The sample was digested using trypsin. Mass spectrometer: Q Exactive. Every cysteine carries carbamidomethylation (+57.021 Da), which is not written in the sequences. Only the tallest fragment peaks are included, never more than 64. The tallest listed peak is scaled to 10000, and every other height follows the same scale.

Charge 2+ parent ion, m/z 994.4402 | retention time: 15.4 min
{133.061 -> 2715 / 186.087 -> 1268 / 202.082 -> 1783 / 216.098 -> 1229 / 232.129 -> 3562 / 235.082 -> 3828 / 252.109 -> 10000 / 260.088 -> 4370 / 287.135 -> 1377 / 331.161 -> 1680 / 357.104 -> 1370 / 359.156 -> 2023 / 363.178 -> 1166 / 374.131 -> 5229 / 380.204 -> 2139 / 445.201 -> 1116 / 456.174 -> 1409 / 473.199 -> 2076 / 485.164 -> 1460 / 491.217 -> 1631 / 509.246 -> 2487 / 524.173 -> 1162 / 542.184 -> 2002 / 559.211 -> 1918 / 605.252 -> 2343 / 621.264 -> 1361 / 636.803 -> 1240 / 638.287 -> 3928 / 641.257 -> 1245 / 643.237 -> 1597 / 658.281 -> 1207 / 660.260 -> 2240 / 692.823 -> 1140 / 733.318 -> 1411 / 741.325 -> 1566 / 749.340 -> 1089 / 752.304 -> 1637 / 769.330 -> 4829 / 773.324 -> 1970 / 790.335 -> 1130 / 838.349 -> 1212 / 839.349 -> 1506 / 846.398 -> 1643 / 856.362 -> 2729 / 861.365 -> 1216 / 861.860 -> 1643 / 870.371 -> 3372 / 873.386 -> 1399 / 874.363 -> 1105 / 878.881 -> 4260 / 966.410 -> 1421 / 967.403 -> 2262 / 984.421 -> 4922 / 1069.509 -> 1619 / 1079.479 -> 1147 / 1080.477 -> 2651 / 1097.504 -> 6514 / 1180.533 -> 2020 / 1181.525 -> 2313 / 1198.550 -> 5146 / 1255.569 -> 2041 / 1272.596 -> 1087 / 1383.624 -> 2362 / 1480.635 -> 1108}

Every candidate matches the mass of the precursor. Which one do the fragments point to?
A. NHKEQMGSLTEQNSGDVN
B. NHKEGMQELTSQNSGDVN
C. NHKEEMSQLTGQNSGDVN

(C)
Looking at matched b and y ions, we get 12 for A, 12 for B and 17 for C.

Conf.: confident
Labelled peaks:
- 133.06: y_1 +N
- 232.13: y_2 +V
- 605.25: y_6
- 790.34: y_8 +GQ
- 252.11: b_2 +NH
- 380.20: b_3 +K
- 509.25: b_4 +E
- 638.29: b_5 +E
- 769.33: b_6 +M
- 856.36: b_7 +S
- 984.42: b_8 +Q
- 1097.50: b_9 +L
- 1198.55: b_10 +T
- 1255.57: b_11 +G
- 1383.62: b_12 +Q
- 749.34: b_13(2+) +N
- 878.88: b_16(2+) +SGD
- 473.20: y_5-18
- 235.08: b_2-17
- 363.18: b_3-17
- 621.26: b_5-17
- 752.30: b_6-17
- 838.35: b_7-18
- 966.41: b_8-18
- 1080.48: b_9-17
- 1180.53: b_10-18
- 1181.53: b_10-17
- 1480.64: b_13-17
- 870.37: b_16-17(2+)
- 1069.51: a_9
- 186.09: internal GQ
- 202.08: internal NS
- 216.10: internal SQ
- 260.09: internal SGD
- 287.14: internal TGQ
- 359.16: internal SGDV
- 374.13: internal NSGD